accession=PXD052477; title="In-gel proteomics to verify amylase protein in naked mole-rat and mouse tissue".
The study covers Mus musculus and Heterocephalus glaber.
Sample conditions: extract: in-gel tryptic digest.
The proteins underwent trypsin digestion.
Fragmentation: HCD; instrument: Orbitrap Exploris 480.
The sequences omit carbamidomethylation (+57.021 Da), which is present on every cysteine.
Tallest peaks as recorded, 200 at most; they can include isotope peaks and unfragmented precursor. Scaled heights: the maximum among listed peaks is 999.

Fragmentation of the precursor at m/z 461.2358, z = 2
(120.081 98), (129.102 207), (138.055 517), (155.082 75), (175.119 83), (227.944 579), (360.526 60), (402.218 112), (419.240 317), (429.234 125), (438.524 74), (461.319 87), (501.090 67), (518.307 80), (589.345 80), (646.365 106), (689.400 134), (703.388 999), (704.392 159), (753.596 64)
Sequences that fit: {"AM[+15.9949]GGAVPFR": "confident, 99%"}
Modifications: oxidation on M2
Formula: C40H64N12O11S
Theoretical neutral mass: 920.4538 Da
Bond coverage: 6 of 8
From protein: Phosphoserine phosphatase (PSPH, G5ASS2)
Protein positions: 51-59
Organism: Heterocephalus glaber
Observed mass: 920.457 Da
Explained peaks:
703.388  y7
419.240  y3
704.392  y7+i
429.234  precursor-CH4SO^2
402.218  y3-NH3
646.365  y6
120.081  Imm-F
175.119  y1
589.345  y5
518.307  y4
155.082  b2-CH4SO